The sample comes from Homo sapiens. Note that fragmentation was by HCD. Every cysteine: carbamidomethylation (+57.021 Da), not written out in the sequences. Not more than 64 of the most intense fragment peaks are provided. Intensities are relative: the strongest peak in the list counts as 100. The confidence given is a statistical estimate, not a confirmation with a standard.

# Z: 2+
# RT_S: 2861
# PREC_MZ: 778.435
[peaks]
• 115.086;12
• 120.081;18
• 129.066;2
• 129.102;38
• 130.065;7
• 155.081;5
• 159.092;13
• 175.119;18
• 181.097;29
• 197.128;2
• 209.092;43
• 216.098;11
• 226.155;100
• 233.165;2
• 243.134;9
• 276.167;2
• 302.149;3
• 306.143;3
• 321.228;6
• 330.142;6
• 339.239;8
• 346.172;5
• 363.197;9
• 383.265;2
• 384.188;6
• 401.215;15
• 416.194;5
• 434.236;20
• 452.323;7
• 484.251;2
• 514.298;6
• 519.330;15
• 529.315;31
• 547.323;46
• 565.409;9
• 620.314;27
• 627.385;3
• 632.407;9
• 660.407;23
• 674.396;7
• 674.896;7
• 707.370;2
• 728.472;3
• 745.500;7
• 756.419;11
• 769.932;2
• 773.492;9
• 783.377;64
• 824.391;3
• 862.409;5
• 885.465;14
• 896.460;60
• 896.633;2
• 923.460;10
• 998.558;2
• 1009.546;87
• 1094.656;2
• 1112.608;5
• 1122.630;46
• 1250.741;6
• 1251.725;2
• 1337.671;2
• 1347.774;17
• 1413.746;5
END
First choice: (pyro)-QPPKLLIYWASTR
Est. probability: 99%
Bonds covered: 11 of 12 | From protein: Immunoglobulin kappa variable 4-1 (IGKV4-1, P06312) | Residues: 68-80 | Species: Homo sapiens | Observed mass: 1554.855 Da | Order not fixed by the main ion series: Q1-P2
Assigned peaks: [(175.12, "y1"), (276.17, "y2"), (363.20, "y3"), (620.31, "y5"), (783.38, "y6"), (896.46, "y7"), (1009.55, "y8"), (1347.77, "y11"), (674.40, "y11++"), (209.09, "b2"), (306.14, "b3"), (434.24, "b4"), (547.32, "b5"), (660.41, "b6"), (773.49, "b7"), (1122.63, "b9"), (346.17, "y3-NH3"), (529.32, "b5-H2O"), (181.10, "a2"), (519.33, "a5"), (745.50, "a7"), (226.16, "internal-PK"), (339.24, "internal-PKL"), (452.32, "internal-PKLL"), (565.41, "internal-PKLLI"), (728.47, "internal-PKLLIY"), (159.09, "immonium W"), (674.90, "y11++ M+1")]
Probable co-eluting peptide: YKGQEAFVPGFNIEELLPER/3 at m/z 779.40, with y3 401.22, y4 514.30, y5 627.39, y6 756.42, b7 824.39, y7 885.47, b8 923.46